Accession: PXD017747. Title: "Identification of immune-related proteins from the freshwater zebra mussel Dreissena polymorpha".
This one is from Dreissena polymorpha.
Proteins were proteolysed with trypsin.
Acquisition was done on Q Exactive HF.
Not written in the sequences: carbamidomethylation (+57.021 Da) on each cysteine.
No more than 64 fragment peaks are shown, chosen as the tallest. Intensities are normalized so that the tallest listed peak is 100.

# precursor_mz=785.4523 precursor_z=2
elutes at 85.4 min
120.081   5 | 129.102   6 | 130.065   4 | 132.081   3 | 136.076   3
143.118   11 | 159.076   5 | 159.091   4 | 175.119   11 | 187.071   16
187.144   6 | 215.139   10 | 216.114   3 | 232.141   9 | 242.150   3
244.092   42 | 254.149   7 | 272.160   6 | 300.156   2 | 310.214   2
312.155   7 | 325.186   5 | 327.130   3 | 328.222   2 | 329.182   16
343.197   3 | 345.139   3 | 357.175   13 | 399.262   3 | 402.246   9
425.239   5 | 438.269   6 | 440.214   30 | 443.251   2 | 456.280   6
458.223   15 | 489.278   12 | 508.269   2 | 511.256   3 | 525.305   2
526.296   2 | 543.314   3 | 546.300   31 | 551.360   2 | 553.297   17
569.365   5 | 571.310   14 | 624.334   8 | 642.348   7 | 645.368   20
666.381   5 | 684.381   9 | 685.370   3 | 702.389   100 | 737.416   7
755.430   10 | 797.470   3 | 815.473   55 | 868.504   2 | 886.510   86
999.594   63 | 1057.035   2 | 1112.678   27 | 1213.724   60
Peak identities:
175.119: y1 +R
232.141: y2 +G
402.246: y4 +GI
489.278: y5 +S
546.300: y6 +G
645.368: y7 +V
702.389: y8 +G
815.473: y9 +I
886.510: y10 +A
999.594: y11 +L
1112.678: y12 +L
1213.724: y13 +T
187.071: b2 +DA
244.092: b3 +G
357.175: b4 +I
458.223: b5 +T
571.310: b6 +L
755.430: b8 +LA
797.470: y9-H2O
440.214: b5-H2O
553.297: b6-H2O
666.381: b7-H2O
737.416: b8-H2O
159.076: a2
329.182: a4
543.314: a6
187.144: internal IT-CO
215.139: internal IT
242.150: internal AGI
254.149: internal GIT-H2O
272.160: internal GIT
310.214: internal ITL-H2O
328.222: internal ITL
343.197: internal AGIT
399.262: internal TLLA
Putative IDs:
1. DAGITLLAIGVGSGIGR [0.99]
Mass error: +0.9 ppm | Matched intensity: 85% | Bond coverage: 14 of 16 | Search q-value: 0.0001 | From protein: Uncharacterized protein (DPMN_176532, A0A9D4E9N2) | Protein positions: 634-650 | Species: Dreissena polymorpha | Observed mass: 1568.890 Da | Order taken from the database: D1-A2, G14-I15